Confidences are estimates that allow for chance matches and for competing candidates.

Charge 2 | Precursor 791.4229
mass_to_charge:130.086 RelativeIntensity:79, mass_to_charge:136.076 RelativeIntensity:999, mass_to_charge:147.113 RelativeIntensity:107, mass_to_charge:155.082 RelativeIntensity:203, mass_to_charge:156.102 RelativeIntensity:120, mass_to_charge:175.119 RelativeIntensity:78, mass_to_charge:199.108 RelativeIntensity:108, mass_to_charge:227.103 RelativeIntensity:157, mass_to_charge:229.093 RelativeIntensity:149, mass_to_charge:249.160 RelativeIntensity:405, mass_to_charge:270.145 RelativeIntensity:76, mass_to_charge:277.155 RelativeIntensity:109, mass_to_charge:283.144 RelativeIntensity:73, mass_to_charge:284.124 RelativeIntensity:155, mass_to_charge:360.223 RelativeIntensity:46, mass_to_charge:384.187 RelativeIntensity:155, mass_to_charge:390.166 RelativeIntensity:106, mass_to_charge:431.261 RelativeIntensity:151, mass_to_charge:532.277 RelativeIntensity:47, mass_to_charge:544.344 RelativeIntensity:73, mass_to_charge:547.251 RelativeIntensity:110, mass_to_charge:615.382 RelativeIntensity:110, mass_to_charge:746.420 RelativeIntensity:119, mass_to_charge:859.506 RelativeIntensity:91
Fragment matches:
* 147.113 = y1
* 360.223 = y3
* 431.261 = y4
* 544.344 = y5
* 615.382 = y6
* 746.420 = y7
* 859.506 = y8
* 277.155 = b2
* 130.086 = y1-NH3
* 249.160 = a2
* 155.082 = int GP
* 199.108 = int PE-CO
* 227.103 = int PE
* 284.124 = int GPE
* 390.166 = int PEY
* 136.076 = immonium Y
Potential peptides:
* YLGPEYLMAIANVK [99%]
Chemical formula: C74H116N16O20S
Error: +2.5 ppm
Matched intensity: 79%
Backbone bonds with an ion: 8 of 13
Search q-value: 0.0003
From protein: Transferrin (TF, F6PKE1)
Residues: 627-640
Organism: Equus caballus
Order not fixed by the main ion series: Y1-L2, G3-Y6, N12-V13

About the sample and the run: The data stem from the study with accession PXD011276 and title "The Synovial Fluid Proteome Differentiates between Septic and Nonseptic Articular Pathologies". The sample comes from Equus caballus. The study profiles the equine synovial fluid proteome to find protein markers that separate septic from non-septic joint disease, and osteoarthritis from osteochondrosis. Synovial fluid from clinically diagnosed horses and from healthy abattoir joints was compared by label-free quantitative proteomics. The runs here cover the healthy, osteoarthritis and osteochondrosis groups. Sample details: material: synovial fluid; health: healthy; collection: post mortem, abattoir; extract: ProteoMiner low-abundance protein enrichment, on-bead tryptic digest. The digesting enzyme was trypsin. The instrument used was Q Exactive.